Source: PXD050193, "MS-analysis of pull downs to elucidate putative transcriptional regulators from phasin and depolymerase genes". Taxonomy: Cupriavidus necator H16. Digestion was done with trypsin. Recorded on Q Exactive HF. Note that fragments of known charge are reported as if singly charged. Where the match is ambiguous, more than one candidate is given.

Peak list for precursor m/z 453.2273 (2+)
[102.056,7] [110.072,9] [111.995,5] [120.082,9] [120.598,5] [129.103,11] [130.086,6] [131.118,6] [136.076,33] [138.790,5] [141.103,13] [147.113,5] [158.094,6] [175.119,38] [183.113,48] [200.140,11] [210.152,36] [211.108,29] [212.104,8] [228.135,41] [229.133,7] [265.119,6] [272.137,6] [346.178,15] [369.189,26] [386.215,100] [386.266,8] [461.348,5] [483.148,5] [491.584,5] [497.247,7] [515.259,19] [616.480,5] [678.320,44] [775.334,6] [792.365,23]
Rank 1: LNYEPNR
Probability correct: 0.99
Formula: C39H60N12O13; Intensity explained: 65%; Cleavages seen: 5 of 6; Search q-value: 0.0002; Source protein: Catalase (katE1, Q0K737); Residues: 382-388; Organism: Cupriavidus necator
Peak identities:
m/z 175.119: y1
m/z 386.215: y3
m/z 515.259: y4
m/z 678.320: y5
m/z 792.365: y6
m/z 228.135: b2
m/z 158.094: y1-NH3
m/z 272.137: y2-NH3
m/z 369.189: y3-NH3
m/z 497.247: y4-H2O
m/z 775.334: y6-NH3
m/z 211.108: b2-NH3
m/z 200.140: a2
m/z 212.104: internal PN
m/z 102.056: immonium E
m/z 136.076: immonium Y